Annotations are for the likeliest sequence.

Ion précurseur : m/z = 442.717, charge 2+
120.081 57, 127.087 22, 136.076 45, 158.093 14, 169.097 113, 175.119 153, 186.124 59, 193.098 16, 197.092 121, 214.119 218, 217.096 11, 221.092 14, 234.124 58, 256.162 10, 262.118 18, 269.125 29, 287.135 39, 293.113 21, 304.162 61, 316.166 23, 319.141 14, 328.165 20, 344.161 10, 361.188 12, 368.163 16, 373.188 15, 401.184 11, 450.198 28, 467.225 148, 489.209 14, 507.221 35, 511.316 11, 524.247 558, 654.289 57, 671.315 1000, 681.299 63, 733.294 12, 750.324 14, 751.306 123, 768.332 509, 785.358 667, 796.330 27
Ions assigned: 175.119 (y1 +R); 304.162 (y2 +E); 467.225 (y3 +Y); 524.247 (y4 +G); 671.315 (y5 +F); 785.358 (y6 +N); 214.119 (b2 +VN); 361.188 (b3 +F); 158.093 (y1-17); 287.135 (y2-17); 450.198 (y3-17); 507.221 (y4-17); 654.289 (y5-17); 768.332 (y6-17); 197.092 (b2-17); 344.161 (b3-17); 401.184 (b4-17); 186.124 (a2); 193.098 (internal GY-28); 221.092 (internal GY); 234.124 (internal NF-28); 262.118 (internal NF); 293.113 (internal YE); 319.141 (internal NFG); 368.163 (internal FGY); 120.081 (imm. F); 136.076 (imm. Y)
Likeliest peptide: VNFGYER - 0.99
Molecular formula: C40H57N11O12 | Intensity explained: 89% | Bond coverage: 6 of 6 | Source protein: Heterogeneous nuclear ribonucleoprotein U-like protein 1 (LOC113505054, A0A7E5WSU1) | Protein's organism: Trichoplusia ni | Precursor neutral mass: 883.419 Da

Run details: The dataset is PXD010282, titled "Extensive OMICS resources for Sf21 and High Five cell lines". Species listed for the study: Spodoptera frugiperda and Trichoplusia ni. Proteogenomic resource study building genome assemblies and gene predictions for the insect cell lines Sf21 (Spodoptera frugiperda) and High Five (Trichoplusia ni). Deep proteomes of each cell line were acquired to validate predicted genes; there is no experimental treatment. Experimental condition: strain: High Five; material: cells; extract: tryptic peptides, high pH reversed-phase prefractionated; method: MaxQuant Andromeda peak list, HCD FTMS. Digestion enzyme: trypsin. Fragments with a clear isotope pattern were recalculated as singly charged ions.